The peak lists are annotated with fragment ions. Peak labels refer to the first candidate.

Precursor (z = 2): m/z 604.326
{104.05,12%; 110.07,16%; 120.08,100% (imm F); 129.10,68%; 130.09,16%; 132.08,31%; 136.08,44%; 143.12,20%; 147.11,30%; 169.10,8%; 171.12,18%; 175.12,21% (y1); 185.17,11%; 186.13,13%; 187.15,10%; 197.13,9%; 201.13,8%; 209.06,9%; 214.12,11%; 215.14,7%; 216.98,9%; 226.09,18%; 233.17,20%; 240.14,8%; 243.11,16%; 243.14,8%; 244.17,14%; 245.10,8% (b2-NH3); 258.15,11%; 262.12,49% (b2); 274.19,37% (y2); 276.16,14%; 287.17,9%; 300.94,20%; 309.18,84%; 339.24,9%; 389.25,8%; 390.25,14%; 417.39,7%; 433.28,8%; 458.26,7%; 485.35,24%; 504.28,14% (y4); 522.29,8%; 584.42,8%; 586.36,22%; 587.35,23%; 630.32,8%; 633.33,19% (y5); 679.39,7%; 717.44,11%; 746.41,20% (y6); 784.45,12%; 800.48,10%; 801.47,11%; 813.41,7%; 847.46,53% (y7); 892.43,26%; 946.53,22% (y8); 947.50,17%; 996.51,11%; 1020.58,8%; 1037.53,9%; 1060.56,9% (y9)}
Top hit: FNVTLETEVR (99%)
PTMs: none | Calculated monoisotopic mass: 1206.6245 Da | Bonds covered: 8 of 9 | Measured neutral mass: 1206.637 Da

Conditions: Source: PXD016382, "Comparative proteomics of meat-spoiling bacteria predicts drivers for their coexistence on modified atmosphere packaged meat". Sample conditions: material: bacterial cells; medium: meat simulation medium; time: exponential growth phase. Proteins were digested with trypsin. Spectra were recorded on Q Exactive HF-X using HCD fragmentation.